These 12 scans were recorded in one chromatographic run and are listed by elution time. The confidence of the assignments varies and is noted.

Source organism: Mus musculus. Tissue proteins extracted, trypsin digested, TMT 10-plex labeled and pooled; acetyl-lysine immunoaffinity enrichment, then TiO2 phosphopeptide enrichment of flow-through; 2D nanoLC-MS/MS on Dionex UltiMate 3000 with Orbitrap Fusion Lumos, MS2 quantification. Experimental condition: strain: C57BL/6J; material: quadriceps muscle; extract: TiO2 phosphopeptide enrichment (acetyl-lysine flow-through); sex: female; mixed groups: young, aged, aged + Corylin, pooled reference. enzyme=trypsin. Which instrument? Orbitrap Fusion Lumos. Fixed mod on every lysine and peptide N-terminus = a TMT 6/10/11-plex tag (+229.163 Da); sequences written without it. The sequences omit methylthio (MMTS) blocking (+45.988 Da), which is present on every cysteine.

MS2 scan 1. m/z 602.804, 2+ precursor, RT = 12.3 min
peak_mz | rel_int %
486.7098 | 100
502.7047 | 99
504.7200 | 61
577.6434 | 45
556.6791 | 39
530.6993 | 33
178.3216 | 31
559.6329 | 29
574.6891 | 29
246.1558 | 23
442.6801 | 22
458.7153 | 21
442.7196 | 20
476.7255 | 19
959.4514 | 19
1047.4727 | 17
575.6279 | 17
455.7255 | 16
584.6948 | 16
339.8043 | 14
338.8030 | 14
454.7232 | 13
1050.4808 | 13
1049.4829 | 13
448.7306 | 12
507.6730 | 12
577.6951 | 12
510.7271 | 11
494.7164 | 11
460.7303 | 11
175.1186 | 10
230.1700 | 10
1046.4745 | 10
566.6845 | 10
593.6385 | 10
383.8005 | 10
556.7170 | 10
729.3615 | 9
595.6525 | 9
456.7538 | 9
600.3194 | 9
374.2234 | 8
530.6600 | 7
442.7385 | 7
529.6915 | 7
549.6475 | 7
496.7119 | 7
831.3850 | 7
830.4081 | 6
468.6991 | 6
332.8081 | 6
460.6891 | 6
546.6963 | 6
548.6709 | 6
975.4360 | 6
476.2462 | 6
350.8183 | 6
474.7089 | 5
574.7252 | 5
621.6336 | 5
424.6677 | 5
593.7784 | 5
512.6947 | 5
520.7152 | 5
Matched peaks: 175.1186 (y1), 246.1558 (y2), 476.2462 (y4), 831.3850 (y7), 374.2234 (b2), 600.3194 (b4), 729.3615 (b5), 830.4081 (b6), 959.4514 (b7), 230.1700 (cleaved tag)
Possible identities:
* GSPEETEAR [fairly high, 90%]
Theoretical neutral mass: 1203.5934 Da | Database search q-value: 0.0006 | Order not shown by the fragments: G1-S2, P3-E4

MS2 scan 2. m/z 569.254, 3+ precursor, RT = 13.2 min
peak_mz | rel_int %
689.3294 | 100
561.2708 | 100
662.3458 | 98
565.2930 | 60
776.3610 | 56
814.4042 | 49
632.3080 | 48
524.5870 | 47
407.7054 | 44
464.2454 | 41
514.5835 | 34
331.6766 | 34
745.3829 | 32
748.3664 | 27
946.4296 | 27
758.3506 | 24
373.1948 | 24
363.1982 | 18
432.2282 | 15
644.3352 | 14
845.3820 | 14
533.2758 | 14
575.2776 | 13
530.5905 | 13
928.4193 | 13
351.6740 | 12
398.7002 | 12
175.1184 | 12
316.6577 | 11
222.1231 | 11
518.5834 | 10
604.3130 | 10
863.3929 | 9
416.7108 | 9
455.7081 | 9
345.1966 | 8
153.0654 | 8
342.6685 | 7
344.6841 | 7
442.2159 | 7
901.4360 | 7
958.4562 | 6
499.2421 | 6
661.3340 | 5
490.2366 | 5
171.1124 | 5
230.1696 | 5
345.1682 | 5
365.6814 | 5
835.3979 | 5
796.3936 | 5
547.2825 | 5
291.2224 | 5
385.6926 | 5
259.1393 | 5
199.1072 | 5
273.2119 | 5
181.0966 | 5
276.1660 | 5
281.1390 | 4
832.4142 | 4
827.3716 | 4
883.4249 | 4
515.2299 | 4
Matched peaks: 175.1184 (y1), 276.1660 (y2), 363.1982 (y3), 464.2454 (y4), 565.2930 (y5), 662.3458 (y6), 331.6766 (y6^2), 345.1966 (b1), 432.2282 (b2), 561.2708 (b3), 632.3080 (b4), 689.3294 (b5), 776.3610 (b6), 863.3929 (b7), 259.1393 (y2-NH3), 547.2825 (y5-H2O), 644.3352 (y6-H2O), 745.3829 (y7-H3PO4), 373.1948 (y7-H3PO4^2), 832.4142 (y8-H3PO4), 416.7108 (y8-H3PO4^2), 758.3506 (b6-H2O), 845.3820 (b7-H2O), 946.4296 (b8-H3PO4), 533.2758 (a3), 604.3130 (a4), 661.3340 (a5), 748.3664 (a6), 835.3979 (a7), 171.1124 (internal PT-CO), 181.0966 (internal PT-H2O), 199.1072 (internal PT), 230.1696 (cleaved tag)
Possible identities:
* DSEAGSST(+79.97)PTTSTR [high, 99%]
Theoretical neutral mass: 1704.7406 Da | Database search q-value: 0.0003 | Order not shown by the fragments: none

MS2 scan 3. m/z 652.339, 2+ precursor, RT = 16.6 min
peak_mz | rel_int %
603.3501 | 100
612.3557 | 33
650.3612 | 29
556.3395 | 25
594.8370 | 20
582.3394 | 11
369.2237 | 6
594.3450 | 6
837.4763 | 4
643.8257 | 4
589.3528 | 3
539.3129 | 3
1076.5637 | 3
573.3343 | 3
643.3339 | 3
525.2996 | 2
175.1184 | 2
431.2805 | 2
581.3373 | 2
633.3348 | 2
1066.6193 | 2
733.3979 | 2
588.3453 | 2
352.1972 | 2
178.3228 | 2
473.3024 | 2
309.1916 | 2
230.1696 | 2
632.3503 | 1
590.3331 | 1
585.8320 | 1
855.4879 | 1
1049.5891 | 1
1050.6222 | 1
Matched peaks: 175.1184 (y1), 369.2237 (y3), 650.3612 (y6), 473.3024 (b2), 352.1972 (y3-NH3), 632.3503 (y6-H2O), 633.3348 (y6-NH3), 733.3979 (y7-H3PO4), 556.3395 (b3-H3PO4), 837.4763 (b6-H3PO4), 603.3501 (prec-H3PO4^2), 643.3339 (prec-H2O^2), 643.8257 (prec-NH3^2), 230.1696 (cleaved tag)
Possible identities:
* SRT(+79.97)PPSPPR [high, 98%]
Theoretical neutral mass: 1302.6648 Da | Order not shown by the fragments: S1-R2, P4-S6

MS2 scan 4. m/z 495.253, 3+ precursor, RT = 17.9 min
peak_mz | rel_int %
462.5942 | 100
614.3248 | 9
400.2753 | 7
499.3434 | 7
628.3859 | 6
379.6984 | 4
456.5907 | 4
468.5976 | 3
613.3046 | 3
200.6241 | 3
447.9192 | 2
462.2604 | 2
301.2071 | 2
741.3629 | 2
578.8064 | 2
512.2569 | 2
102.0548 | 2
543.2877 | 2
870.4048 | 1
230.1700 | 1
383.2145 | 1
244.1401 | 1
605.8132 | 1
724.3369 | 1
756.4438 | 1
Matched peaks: 301.2071 (b1), 400.2753 (b2), 499.3434 (b3), 628.3859 (b4), 756.4438 (b5), 244.1401 (y2-H3PO4), 200.6241 (y3-H3PO4^2), 379.6984 (y6-H3PO4^2), 543.2877 (y9-H3PO4^2), 462.5942 (prec-H3PO4^3), 102.0548 (immonium E), 230.1700 (cleaved tag)
Possible identities:
* AVVEQTERS(+79.97)R [fairly high, 95%]
Theoretical neutral mass: 1482.7395 Da | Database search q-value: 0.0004 | Order not shown by the fragments: T6-R10

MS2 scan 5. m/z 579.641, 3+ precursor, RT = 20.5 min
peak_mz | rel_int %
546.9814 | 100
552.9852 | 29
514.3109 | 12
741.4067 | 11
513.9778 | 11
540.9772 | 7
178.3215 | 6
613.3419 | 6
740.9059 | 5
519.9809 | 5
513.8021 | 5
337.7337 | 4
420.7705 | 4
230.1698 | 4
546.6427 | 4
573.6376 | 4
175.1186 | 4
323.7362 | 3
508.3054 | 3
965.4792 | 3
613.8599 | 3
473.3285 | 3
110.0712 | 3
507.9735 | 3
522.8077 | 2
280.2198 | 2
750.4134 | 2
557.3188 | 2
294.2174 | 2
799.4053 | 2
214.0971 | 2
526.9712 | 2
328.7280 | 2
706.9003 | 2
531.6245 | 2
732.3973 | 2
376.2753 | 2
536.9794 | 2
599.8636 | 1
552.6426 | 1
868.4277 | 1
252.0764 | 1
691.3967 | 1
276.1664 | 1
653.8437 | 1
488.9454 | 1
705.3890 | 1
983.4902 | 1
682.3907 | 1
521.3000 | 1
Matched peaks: 175.1186 (y1), 276.1664 (y2), 613.3419 (y5), 799.4053 (y7), 983.4902 (y9), 294.2174 (b1^2), 868.4277 (y8-H2O), 965.4792 (y9-H2O), 328.7280 (b2-H3PO4^2), 420.7705 (b4-H3PO4^2), 513.8021 (b6-H3PO4^2), 557.3188 (b7-H3PO4^2), 613.8599 (b8-H3PO4^2), 653.8437 (b8-H2O^2), 682.3907 (b9-H3PO4^2), 546.9814 (prec-H3PO4^3), 573.6376 (prec-H2O^3), 110.0712 (immonium H), 230.1698 (cleaved tag)
Possible identities:
* KS(+79.97)PSADSIHTR [fairly high, 85%]
* KSPS(+79.97)ADSIHTR [very low, 15%]
Localization is not certain.
Theoretical neutral mass: 1735.9024 Da | Order not shown by the fragments: P3-S4, A5-D6, S7-H9

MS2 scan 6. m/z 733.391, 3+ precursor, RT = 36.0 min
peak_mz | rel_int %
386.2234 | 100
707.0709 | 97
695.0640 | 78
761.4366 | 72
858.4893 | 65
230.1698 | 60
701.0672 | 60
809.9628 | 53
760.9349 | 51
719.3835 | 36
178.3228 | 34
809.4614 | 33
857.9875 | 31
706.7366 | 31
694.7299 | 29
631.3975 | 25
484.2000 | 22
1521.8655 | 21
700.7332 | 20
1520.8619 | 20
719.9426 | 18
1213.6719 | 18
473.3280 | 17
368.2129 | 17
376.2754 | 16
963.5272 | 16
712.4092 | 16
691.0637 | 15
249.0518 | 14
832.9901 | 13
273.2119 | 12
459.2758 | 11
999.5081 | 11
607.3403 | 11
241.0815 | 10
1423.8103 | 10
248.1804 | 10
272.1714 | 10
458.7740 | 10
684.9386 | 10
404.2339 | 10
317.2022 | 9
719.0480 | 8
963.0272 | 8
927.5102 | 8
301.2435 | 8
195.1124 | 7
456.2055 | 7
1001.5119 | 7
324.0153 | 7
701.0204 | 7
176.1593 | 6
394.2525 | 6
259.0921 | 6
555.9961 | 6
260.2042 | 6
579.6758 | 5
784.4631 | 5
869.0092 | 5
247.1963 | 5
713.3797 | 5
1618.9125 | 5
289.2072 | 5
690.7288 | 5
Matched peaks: 376.2754 (y1), 631.3975 (y4), 394.2525 (y5^2), 458.7740 (y6^2), 1213.6719 (y9), 607.3403 (y9^2), 1423.8103 (y11), 712.4092 (y11^2), 1520.8619 (y12), 760.9349 (y12^2), 809.4614 (y13^2), 857.9875 (y14^2), 317.2022 (b1), 484.2000 (b2), 386.2234 (b2-H3PO4), 289.2072 (a1), 456.2055 (a2), 700.7332 (prec-H3PO4^3), 230.1698 (cleaved tag), 459.2758 (y6^2+i), 761.4366 (y12^2+i), 809.9628 (y13^2+i), 1521.8655 (y12+i)
Possible identities:
* SS(+79.97)PPPPLPAEERPGTK [high, 99%]
Theoretical neutral mass: 2197.1550 Da | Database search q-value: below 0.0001 | Order not shown by the fragments: P6-L7, P8-E10, P13-T15

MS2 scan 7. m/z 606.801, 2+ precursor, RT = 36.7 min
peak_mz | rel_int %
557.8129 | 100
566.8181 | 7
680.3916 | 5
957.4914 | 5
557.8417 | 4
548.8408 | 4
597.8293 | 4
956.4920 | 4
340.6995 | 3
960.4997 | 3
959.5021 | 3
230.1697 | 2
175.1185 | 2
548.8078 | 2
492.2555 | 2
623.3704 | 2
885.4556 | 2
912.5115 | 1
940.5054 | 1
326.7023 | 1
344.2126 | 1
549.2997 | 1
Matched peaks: 175.1185 (y1), 492.2555 (y4), 344.2126 (b2), 623.3704 (b5-H3PO4), 680.3916 (b6-H3PO4), 940.5054 (b8-H3PO4), 557.8129 (prec-H3PO4^2), 230.1697 (cleaved tag)
Possible identities:
* GGPLS(+79.97)GPYR [fairly high, 95%]
Theoretical neutral mass: 1211.5903 Da | Order not shown by the fragments: G1-G2, P3-S5, G6-Y8

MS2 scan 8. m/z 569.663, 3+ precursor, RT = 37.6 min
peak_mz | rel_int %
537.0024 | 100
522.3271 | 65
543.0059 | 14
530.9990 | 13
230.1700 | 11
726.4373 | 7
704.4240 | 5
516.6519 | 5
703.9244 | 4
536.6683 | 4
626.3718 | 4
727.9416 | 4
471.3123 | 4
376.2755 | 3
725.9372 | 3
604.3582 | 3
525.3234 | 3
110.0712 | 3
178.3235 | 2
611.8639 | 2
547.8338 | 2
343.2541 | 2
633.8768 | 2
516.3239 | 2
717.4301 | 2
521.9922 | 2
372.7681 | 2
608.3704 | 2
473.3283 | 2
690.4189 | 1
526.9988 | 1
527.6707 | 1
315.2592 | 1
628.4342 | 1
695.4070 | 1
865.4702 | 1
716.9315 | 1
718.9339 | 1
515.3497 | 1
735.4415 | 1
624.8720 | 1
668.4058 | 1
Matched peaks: 376.2755 (y1), 372.7681 (y4^2), 343.2541 (b1), 471.3123 (b2), 608.3704 (b3), 695.4070 (b4), 515.3497 (y2-NH3), 628.4342 (y3-NH3), 633.8768 (y9-H3PO4^2), 865.4702 (b6-H3PO4), 315.2592 (a1), 537.0024 (prec-H3PO4^3), 110.0712 (immonium H), 230.1700 (cleaved tag)
Possible identities:
* LQHSTS(+79.97)VLRK [low, 50%]
* LQHST(+79.97)SVLRK [low, 40%]
* LQHS(+79.97)TSVLRK [very low, 10%]
Localization is not certain.

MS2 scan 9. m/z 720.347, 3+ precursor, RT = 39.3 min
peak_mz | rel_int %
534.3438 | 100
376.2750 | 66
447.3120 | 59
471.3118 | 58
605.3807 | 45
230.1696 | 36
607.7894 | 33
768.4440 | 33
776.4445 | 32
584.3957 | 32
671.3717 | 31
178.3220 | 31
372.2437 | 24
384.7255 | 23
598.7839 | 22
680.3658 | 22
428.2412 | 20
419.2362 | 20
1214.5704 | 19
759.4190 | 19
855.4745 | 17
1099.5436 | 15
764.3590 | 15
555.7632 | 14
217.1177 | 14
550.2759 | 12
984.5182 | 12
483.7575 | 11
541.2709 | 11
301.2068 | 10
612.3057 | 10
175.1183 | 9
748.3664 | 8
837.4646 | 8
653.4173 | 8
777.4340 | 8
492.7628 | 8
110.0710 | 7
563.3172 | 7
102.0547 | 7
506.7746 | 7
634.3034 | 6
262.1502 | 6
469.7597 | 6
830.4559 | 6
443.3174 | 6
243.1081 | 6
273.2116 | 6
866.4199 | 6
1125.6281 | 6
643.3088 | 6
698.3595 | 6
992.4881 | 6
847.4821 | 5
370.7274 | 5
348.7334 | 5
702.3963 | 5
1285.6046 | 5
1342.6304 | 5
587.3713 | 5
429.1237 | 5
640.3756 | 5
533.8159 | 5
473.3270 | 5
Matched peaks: 376.2750 (y1), 447.3120 (y2), 534.3438 (y3), 605.3807 (y4), 776.4445 (y6), 847.4821 (y7), 301.2068 (b1), 372.2437 (b2), 471.3118 (b3), 584.3957 (b4), 866.4199 (b6), 587.3713 (y4-H2O), 702.3963 (y5-NH3), 759.4190 (y6-NH3), 830.4559 (y7-NH3), 653.4173 (b5-H3PO4), 768.4440 (b6-H3PO4), 855.4745 (b7-H3PO4), 984.5182 (b8-H3PO4), 1099.5436 (b9-H3PO4), 1214.5704 (b10-H3PO4), 1285.6046 (b11-H3PO4), 1342.6304 (b12-H3PO4), 273.2116 (a1), 443.3174 (a3), 243.1081 (internal AGN), 102.0547 (immonium E), 230.1696 (cleaved tag)
Possible identities:
* AAVLS(+79.97)DSEDDAGNASAK [high, 99%]
Theoretical neutral mass: 2158.0197 Da | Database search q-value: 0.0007 | Order not shown by the fragments: S5-D6, S7-D10, G12-N13

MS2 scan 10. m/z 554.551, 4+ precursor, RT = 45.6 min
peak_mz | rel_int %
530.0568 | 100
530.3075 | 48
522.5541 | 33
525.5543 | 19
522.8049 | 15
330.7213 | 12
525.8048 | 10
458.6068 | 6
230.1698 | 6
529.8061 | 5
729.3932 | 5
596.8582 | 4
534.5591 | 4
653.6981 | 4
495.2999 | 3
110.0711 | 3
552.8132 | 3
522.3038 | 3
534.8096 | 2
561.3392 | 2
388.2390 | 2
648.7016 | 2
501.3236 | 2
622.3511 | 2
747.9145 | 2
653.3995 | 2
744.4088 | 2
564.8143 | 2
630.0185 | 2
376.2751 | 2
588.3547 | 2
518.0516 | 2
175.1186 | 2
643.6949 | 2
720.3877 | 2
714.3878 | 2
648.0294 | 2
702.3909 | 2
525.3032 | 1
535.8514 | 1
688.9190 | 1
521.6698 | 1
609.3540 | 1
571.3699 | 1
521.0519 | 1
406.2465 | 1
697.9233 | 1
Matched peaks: 175.1186 (y1), 330.7213 (y4^2), 495.2999 (y7^2), 552.8132 (y8^2), 458.6068 (y10^3), 388.2390 (b2), 501.3236 (b3), 588.3547 (b4), 622.3511 (y9-NH3^2), 744.4088 (b6-H3PO4), 564.8143 (b9-H3PO4^2), 729.3932 (b12-H3PO4^2), 530.0568 (prec-H3PO4^4), 230.1698 (cleaved tag), 530.3075 (prec-H3PO4^4+i)
Possible identities:
* SALSS(+79.97)SLRDLSEAGKR [low, 50%]
* SALSSS(+79.97)LRDLSEAGKR [low, 40%]
Localization is not certain.

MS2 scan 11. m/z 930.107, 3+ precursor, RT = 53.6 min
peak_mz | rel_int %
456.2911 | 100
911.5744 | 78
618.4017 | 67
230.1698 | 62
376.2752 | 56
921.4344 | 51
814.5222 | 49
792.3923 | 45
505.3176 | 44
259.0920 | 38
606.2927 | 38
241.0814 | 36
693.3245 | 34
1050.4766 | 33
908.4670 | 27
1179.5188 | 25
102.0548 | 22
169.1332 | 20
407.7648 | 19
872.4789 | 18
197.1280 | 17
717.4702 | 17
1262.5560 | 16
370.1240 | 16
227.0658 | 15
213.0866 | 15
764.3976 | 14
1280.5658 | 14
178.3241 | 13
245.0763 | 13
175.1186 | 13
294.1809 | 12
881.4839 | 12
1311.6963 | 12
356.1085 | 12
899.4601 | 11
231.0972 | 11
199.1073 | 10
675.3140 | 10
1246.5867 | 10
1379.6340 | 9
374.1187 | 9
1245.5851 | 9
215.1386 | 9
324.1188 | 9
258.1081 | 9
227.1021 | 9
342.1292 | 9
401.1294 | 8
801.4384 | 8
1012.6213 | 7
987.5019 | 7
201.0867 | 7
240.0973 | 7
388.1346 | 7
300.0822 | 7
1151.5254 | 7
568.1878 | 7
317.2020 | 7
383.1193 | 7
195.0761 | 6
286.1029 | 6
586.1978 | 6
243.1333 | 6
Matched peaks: 376.2752 (y1), 505.3176 (y2), 618.4017 (y3), 717.4702 (y4), 814.5222 (y5), 407.7648 (y5^2), 911.5744 (y6), 456.2911 (y6^2), 1012.6213 (y7), 317.2020 (b1), 606.2927 (b4), 693.3245 (b5), 792.3923 (b6), 921.4344 (b7), 1050.4766 (b8), 1179.5188 (b9), 1280.5658 (b10), 1379.6340 (b11), 1311.6963 (y10-H3PO4), 675.3140 (b5-H2O), 1262.5560 (b10-H2O), 764.3976 (a6), 1151.5254 (a9), 169.1332 (internal PV-CO), 197.1280 (internal PV), 199.1073 (internal TP), 213.0866 (internal ET-H2O), 215.1386 (internal LE-CO), 231.0972 (internal ET), 241.0814 (internal EE-H2O), 243.1333 (internal LE), 259.0920 (internal EE), 294.1809 (internal PPV), 370.1240 (internal EEE-H2O), 388.1346 (internal EEE), 102.0548 (immonium E), 230.1698 (cleaved tag)
Possible identities:
* SSSDSVEEETVDS(+79.97)DTPPVLEK [fairly high, 90%]
* SSSDSVEEETVDSDT(+79.97)PPVLEK [very low, 5%]
Localization is not certain.
Theoretical neutral mass: 2787.2993 Da | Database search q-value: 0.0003 | Order not shown by the fragments: S2-D4, D12-D14

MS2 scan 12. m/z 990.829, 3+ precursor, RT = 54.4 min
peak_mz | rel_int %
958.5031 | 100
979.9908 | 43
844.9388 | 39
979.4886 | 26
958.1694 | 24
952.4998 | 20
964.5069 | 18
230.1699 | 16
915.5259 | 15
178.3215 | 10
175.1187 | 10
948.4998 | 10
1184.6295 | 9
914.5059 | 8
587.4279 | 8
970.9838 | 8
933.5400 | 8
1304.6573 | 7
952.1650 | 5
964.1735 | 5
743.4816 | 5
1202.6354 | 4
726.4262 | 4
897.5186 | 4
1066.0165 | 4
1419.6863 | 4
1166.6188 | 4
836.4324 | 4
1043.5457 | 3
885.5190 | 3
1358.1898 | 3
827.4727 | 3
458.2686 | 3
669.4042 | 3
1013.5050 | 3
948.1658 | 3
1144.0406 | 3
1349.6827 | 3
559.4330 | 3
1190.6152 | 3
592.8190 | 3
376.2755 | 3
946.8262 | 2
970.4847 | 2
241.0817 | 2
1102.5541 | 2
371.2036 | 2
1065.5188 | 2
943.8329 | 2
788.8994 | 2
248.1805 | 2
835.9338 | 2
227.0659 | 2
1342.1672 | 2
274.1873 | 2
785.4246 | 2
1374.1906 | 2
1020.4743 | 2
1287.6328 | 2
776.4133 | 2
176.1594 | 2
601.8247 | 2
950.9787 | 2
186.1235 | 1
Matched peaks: 175.1187 (y1), 274.1873 (y2), 669.4042 (y6), 726.4262 (y7), 827.4727 (y8), 914.5059 (y9), 1043.5457 (y10), 1190.6152 (y11), 1304.6573 (y12), 1419.6863 (y13), 844.9388 (y15^2), 950.9787 (y17^2), 979.4886 (y18^2), 1065.5188 (y20^2), 587.4279 (b1), 1013.5050 (b5), 371.2036 (y3-NH3), 1287.6328 (y12-NH3), 835.9338 (y15-H2O^2), 836.4324 (y15-NH3^2), 970.4847 (y18-H2O^2), 970.9838 (y18-NH3^2), 743.4816 (b3-H3PO4), 915.5259 (b5-H3PO4), 458.2686 (b5-H3PO4^2), 1184.6295 (b8-H3PO4), 592.8190 (b8-H3PO4^2), 1020.4743 (b14-NH3^2), 1102.5541 (b17-H3PO4^2), 1349.6827 (b22-H3PO4^2), 559.4330 (a1), 958.1694 (prec-H3PO4^3), 230.1699 (cleaved tag), 979.9908 (y18^2+i), 1066.0165 (y20^2+i)
Possible identities:
* KSS(+79.97)GDGPDLRDNFESTGPLANVR [medium, 65%]
* KS(+79.97)SGDGPDLRDNFESTGPLANVR [very low, 35%]
Localization is not certain.